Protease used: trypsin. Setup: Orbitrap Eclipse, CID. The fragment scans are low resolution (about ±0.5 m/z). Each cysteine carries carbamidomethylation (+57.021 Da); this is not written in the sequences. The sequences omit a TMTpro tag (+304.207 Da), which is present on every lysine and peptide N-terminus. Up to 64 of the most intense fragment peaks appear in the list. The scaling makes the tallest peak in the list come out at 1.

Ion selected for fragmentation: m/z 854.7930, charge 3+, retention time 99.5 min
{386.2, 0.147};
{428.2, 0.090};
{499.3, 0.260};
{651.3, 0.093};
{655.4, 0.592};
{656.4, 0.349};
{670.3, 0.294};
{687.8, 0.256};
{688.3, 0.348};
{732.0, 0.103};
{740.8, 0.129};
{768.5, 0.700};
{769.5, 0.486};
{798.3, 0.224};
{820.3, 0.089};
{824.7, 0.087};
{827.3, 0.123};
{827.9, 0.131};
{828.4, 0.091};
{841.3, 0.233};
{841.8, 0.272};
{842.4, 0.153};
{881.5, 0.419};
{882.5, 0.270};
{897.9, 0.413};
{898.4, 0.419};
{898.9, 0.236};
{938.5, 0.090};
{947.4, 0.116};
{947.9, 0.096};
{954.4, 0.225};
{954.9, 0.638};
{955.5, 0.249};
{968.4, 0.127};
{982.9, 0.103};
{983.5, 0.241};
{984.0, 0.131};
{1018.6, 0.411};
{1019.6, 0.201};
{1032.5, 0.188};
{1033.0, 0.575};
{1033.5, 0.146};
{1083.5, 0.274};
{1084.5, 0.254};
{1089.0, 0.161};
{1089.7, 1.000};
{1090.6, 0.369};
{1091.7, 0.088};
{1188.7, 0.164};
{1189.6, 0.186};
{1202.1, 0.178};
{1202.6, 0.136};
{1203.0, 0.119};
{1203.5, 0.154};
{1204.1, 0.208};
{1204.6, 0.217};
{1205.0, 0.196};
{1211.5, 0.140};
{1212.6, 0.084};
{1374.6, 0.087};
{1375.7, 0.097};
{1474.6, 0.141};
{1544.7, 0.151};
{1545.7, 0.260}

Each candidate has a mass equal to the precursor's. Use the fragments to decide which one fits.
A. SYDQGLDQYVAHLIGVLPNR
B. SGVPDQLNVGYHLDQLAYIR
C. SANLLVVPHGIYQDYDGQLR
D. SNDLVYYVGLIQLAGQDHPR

Candidate A.

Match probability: 99%
Fragment matches:
386.2  y3
499.3  y4
655.4  y6
670.3  b3
740.8  y13^2+
768.5  y7
798.3  b4 or y14^2+
841.3  b12^2+
881.5  y8
882.5  y8 isotope
898.4  b13^2+
947.4  y17^2+
954.9  b14^2+
968.4  b6
983.5  b15^2+
1018.6  y9
1019.6  y9 isotope
1033.0  b16^2+
1083.5  b7
1089.0  b17^2+
1089.7  y10
1090.6  y10 isotope
1188.7  y11
1211.5  b8
1212.6  b8 isotope
1374.6  b9
1544.7  b11